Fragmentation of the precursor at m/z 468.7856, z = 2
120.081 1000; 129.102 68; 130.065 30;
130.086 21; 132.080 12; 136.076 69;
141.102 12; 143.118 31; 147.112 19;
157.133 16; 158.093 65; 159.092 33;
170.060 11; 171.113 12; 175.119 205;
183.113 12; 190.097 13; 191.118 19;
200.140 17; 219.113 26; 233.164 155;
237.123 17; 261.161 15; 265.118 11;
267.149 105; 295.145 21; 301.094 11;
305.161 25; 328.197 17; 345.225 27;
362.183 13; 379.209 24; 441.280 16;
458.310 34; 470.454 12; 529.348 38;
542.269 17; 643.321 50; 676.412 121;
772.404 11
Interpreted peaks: [(175.119, "y1"), (345.225, "y3"), (458.310, "y4"), (529.348, "y5"), (676.412, "y6"), (261.161, "b2"), (158.093, "y1-NH3"), (328.197, "y3-NH3"), (441.280, "y4-NH3"), (233.164, "a2"), (143.118, "LG-CO internal"), (171.113, "LG internal"), (191.118, "FA-CO internal"), (219.113, "FA internal"), (120.081, "imm. F")]
Best candidate: FIFALGIR
P(correct): 98%
Mods: none
Mass error: -2.8 ppm
Matched intensity: 73%
Neutral mass: 935.557 Da
Order not fixed by the main ion series: F1-I2, G6-I7

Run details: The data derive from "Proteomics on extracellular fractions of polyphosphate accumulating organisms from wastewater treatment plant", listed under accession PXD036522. Recorded for this sample: organism: polyphosphate accumulating organism enrichment (Ca. Accumulibacter, Dechloromonas); material: extracellular polymeric substances of enrichment biomass; treatment: 13C-acetate labelling; medium: mineral medium with acetate and yeast extract; setting: anaerobic-aerobic sequencing batch reactor, end of aerobic phase; extract: alkaline EPS extraction (0.1 M NaOH, 80 °C). Proteolytic enzyme: trypsin. The peptide ions were fragmented by HCD; the mass spectrometer was Q Exactive.